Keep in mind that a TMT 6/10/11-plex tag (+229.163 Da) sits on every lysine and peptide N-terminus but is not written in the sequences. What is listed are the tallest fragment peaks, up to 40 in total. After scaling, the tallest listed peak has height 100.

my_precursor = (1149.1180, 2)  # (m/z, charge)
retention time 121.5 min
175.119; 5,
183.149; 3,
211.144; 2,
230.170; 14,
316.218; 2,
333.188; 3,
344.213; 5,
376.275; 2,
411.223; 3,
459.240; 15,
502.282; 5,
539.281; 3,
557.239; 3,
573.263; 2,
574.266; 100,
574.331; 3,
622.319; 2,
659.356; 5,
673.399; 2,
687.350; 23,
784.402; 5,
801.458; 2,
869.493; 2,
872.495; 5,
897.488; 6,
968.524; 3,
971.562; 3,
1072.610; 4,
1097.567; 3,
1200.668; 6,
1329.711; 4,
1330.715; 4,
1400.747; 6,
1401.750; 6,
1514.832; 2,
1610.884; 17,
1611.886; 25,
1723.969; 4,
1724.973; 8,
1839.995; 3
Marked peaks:
175.119  y1
183.149  int(IP-CO)
211.144  int(IP)
230.170  whole tag
316.218  a1
333.188  y3
344.213  b1
411.223  int(PIAE)
459.240  b2
539.281  int(PIAEQ)
557.239  b3-NH3
574.266  b3
574.331  y5
659.356  a4
673.399  y6
687.350  b4
784.402  b5
801.458  y7
869.493  a6
872.495  y8
897.488  b6
968.524  b7
971.562  y9
1072.610  y10
1097.567  b8
1200.668  y11
1329.711  y12
1330.715  y12 M+1
1400.747  y13
1401.750  y13 M+1
1610.884  y15
1611.886  y15 M+1
1723.969  y16
1724.973  y16 M+1
Top candidate: NDDIPIAEQTVAQVLQSAR [confident]
Monoisotopic mass: 2296.2226 Da
Precursor error: -0.5 ppm
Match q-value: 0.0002
Measured neutral mass: 2296.221 Da

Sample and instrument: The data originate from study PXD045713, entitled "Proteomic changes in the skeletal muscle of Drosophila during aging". The sample derives from Drosophila melanogaster. Sample conditions: run type: fraction series; strain: w1118; material: thorax (skeletal muscle), male; mixed conditions: age 1 week and 8 weeks; fraction: 14. The protease here was trypsin. Acquisition: HCD on Orbitrap Fusion.